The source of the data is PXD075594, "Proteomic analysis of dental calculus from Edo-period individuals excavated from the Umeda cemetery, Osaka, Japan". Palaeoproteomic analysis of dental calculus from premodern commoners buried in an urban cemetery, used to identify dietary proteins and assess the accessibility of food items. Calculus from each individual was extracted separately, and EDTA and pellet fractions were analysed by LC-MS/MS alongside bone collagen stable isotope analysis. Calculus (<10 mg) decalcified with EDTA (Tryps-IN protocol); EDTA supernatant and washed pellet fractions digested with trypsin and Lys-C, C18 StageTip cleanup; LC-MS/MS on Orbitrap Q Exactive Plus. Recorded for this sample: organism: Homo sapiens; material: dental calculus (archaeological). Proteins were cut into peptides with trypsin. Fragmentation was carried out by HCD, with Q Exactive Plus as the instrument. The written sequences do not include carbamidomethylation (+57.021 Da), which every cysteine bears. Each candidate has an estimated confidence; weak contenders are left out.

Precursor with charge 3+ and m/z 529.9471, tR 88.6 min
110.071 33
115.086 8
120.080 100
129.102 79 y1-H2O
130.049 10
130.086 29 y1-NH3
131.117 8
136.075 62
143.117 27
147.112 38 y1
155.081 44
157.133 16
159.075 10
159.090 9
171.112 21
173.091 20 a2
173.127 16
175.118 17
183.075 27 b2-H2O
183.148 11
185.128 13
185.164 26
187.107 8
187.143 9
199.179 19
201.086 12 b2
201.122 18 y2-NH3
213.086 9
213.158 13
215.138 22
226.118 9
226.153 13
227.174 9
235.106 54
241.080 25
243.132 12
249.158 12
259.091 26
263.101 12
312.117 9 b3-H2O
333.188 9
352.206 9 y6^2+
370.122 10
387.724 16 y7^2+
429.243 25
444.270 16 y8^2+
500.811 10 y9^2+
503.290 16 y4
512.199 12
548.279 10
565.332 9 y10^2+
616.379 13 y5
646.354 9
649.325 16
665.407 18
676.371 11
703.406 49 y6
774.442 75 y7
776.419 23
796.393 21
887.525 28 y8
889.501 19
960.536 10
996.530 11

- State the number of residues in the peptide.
  The peptide has 14 residues.

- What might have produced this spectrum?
  EAEEEIIASIERAK - 99%

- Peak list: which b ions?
  b2.

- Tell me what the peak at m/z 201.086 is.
  The signal at m/z 201.086 is annotated b2: the first 2 residues (EA), charge 1+.

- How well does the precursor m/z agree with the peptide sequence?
  The computed m/z is 529.9457; the error is therefore +2.7 ppm.

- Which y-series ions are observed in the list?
  y1, y4, y5, y6, y7, y8, y9 and y10.